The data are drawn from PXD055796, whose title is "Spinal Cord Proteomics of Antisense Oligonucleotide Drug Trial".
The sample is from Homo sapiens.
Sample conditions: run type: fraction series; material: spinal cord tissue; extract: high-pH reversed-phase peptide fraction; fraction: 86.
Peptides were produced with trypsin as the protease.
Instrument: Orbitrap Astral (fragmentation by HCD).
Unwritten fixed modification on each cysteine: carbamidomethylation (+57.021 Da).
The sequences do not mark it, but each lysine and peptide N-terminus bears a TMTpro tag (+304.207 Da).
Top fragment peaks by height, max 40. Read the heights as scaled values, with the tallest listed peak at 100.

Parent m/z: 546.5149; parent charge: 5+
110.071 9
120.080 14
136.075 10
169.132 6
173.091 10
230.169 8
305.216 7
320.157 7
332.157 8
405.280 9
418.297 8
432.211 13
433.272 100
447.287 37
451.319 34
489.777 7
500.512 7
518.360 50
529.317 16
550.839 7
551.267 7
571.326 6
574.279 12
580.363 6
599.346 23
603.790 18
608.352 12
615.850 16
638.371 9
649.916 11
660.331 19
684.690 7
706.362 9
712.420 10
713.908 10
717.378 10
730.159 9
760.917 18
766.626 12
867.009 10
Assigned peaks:
y1: 451.319
y8++: 615.850
y10++: 713.908
b7++: 529.317
b9++: 608.352
b17+++: 684.690
y7-H2O++: 571.326
b9-H2O++: 599.346
immonium H: 110.071
Proposed peptides:
  RLPEGISASSPVAEEHSLIK - 90%
Matched intensity: 22%
Bonds covered: 6 of 19
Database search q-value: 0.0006
From protein: Isoform 10 of Dystrobrevin alpha (DTNA, Q9Y4J8-10)
Order not fixed by the main ion series: R1-S7, A8-S9, P11-V12, A13-S17